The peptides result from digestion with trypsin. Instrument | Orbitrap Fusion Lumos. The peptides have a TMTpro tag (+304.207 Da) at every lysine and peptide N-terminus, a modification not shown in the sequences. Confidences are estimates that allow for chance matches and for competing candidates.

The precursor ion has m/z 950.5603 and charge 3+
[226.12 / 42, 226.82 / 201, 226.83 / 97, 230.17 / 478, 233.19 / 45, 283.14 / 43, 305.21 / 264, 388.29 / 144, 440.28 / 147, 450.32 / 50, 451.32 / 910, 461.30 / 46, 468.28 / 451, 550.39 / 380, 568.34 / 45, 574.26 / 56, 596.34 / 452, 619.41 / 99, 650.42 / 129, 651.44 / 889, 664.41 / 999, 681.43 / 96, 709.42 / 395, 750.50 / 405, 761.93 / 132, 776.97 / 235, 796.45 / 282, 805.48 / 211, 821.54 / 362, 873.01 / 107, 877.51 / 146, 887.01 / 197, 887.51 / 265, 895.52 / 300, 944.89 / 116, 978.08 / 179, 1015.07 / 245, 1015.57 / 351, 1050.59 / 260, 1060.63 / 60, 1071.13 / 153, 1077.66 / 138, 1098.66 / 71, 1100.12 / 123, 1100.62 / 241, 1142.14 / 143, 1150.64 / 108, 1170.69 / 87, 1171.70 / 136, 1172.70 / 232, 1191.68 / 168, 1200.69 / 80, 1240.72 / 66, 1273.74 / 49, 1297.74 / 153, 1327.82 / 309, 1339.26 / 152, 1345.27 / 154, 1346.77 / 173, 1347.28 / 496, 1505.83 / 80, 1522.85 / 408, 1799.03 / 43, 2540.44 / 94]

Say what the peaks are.
451.32 -> y1+ +K, 550.39 -> y2+ +V, 651.44 -> y3+ +T, 750.50 -> y4+ +V, 821.54 -> y5+ +A, 1077.66 -> y7+ +QQ, 1240.72 -> y8+ +Y, 1297.74 -> y9+ +G, 1522.85 -> y11+ +PQ, 761.93 -> y11++, 978.08 -> y12++ +K, 1071.13 -> y14++ +SV, 468.28 -> b1+ +Y, 596.34 -> b2+ +Q, 709.42 -> b3+ +I, 796.45 -> b4+ +S, 895.52 -> b5+ +V, 1327.82 -> b6+ +K, 664.41 -> b6++, 776.97 -> b8++ +PQ, 805.48 -> b9++ +G, 887.01 -> b10++ +Y, 1015.07 -> b12++ +QQ, 1050.59 -> b13++ +A, 1100.12 -> b14++ +V, 1150.64 -> b15++ +T, 1060.63 -> y7-NH3+, 1505.83 -> y11-NH3+, 877.51 -> b5-H2O+, 1142.14 -> b15-NH3++, 440.28 -> a1+, 568.34 -> a2+, 681.43 -> a3+, 944.89 -> precursor-NH3+++, 226.12 -> PQ internal, 283.14 -> PQG internal, 574.26 -> PQGYQ internal, 619.41 -> SVK internal, 305.21 -> intact tag, 887.51 -> b10++ iso1, 1015.57 -> b12++ iso1, 1100.62 -> b14++ iso1

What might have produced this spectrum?
1. YQISVKPQGYQQAVTVK [confident, 99%]

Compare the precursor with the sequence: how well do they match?
The calculated m/z comes out at 950.5617, for an error of -1.5 ppm.